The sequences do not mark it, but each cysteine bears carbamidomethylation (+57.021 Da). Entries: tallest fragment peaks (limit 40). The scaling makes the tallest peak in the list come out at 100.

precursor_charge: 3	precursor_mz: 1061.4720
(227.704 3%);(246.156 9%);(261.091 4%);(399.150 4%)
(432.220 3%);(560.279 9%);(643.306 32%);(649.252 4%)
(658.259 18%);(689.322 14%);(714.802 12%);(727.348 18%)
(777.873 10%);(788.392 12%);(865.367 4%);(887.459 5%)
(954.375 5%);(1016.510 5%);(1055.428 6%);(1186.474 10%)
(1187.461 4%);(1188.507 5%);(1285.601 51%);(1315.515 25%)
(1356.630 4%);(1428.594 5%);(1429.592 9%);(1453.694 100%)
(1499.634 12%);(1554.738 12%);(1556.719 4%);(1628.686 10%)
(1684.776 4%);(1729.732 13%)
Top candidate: KGGCAGMEYTMELAETPAPGDEVVEQGEAR [near certain, 99%]
Elemental formula: C131H208N36O50S3
Matched intensity: 94%
Backbone bonds with an ion: 17 of 29
Taxon: Paracoccus denitrificans
Residues the ladder does not order: K1-Y9, P19-D21, G27-E28, A29-R30
Ion assignments: {"246.156": "y2", "261.091": "internal ME", "399.150": "internal PGDE", "432.220": "y4", "560.279": "y5", "643.306": "y12++", "649.252": "b12-H2O++", "658.259": "b12++", "689.322": "y6", "714.802": "b13++", "727.348": "y14++", "777.873": "y15++", "788.392": "y7", "865.367": "b16++", "887.459": "y8", "954.375": "b9", "1016.510": "y9", "1055.428": "b10", "1186.474": "b11", "1285.601": "y12", "1315.515": "b12", "1356.630": "y13", "1428.594": "b13", "1453.694": "y14", "1499.634": "b14", "1554.738": "y15", "1628.686": "b15", "1729.732": "b16"}

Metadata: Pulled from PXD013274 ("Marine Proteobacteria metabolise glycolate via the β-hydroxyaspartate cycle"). Sample: Paracoccus denitrificans PD1222. The sample: strain: PD1222; material: cells; time: mid-exponential phase; extract: SDS lysate, tryptic peptides (SP3). Digest: trypsin. Run on Q Exactive.